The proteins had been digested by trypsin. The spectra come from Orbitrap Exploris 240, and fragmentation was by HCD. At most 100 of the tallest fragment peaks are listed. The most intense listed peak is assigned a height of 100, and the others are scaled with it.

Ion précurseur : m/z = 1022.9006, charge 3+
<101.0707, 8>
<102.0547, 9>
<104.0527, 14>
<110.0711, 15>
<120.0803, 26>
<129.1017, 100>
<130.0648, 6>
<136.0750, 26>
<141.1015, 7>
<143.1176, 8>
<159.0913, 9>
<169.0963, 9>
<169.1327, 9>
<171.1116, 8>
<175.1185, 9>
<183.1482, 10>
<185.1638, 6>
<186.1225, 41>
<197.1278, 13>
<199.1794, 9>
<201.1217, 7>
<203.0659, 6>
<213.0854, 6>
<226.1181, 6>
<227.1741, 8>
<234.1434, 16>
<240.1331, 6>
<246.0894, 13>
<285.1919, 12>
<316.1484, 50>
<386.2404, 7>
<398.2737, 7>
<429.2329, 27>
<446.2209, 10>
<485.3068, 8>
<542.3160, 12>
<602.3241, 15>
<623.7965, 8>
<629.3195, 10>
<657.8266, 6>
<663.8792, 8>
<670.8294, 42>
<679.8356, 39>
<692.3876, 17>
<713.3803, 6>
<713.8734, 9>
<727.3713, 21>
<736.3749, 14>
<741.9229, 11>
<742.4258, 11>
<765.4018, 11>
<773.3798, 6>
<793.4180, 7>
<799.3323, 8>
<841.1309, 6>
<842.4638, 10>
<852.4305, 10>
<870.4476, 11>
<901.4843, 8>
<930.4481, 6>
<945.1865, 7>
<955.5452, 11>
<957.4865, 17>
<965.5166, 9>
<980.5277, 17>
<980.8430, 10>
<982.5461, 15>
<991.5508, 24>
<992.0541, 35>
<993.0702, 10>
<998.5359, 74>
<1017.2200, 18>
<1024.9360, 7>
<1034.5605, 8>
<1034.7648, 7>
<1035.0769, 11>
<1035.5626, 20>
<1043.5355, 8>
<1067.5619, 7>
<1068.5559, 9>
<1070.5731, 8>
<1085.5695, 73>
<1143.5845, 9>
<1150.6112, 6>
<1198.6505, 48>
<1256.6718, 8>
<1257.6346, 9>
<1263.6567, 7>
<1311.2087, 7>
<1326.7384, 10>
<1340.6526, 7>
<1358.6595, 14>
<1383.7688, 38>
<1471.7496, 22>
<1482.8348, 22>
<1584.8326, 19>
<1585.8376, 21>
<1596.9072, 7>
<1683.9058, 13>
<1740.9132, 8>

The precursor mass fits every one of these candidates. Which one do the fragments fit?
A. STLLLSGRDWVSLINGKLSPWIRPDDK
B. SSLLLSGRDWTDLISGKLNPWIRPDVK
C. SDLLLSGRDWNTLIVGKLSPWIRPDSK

Answer: C (SDLLLSGRDWNTLIVGKLSPWIRPDSK). b and y ions matched in the spectrum: 1 for A, 0 for B and 30 for C.

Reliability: almost certain, 99%
Annotated peaks: 129.1017 (y1-H2O+), 998.5359 (y8+), 1085.5695 (y9+), 316.1484 (b3+), 1198.6505 (y10+), 670.8294 (b12-H2O++), 186.1225 (int(GK)), 679.8356 (b12++), 1383.7688 (y12+), 992.0541 (b18++ iso1), 429.2329 (b4+), 991.5508 (b18++), 1471.7496 (b13+), 1482.8348 (y13+), 1585.8376 (b14+ iso1), 727.3713 (b13-H2O++), 1584.8326 (b14+), 1017.2200 (prec-NH3+++), 692.3876 (y12++), 980.5277 (y8-H2O+), 957.4865 (b9+), 234.1434 (y2+), 602.3241 (y5+), 982.5461 (b18-H2O++), 1358.6595 (b12+), 736.3749 (b13++), 1683.9058 (b15+), 285.1919 (int(VGK)), 542.3160 (b5+), 742.4258 (y13++ iso1), 741.9229 (y13++), 1035.0769 (b19++), 765.4018 (int(PWIRPD)), 955.5452 (y25+++), 629.3195 (b11++), 446.2209 (y4+), 1326.7384 (y11+), 842.4638 (b8+), 1068.5559 (y9-NH3+), 159.0913 (imm(W)), 1143.5845 (b10+), 199.1794 (int(LL-CO)), 901.4843 (y7+), 1740.9132 (b16+), 663.8792 (y11++), 227.1741 (int(LL)), 398.2737 (int(IVGK)), 201.1217 (int(LS)), 1067.5619 (y9-H2O+), 386.2404 (int(GKLS)), 1340.6526 (b12-H2O+), 213.0854 (int(PD)), 203.0659 (b2+)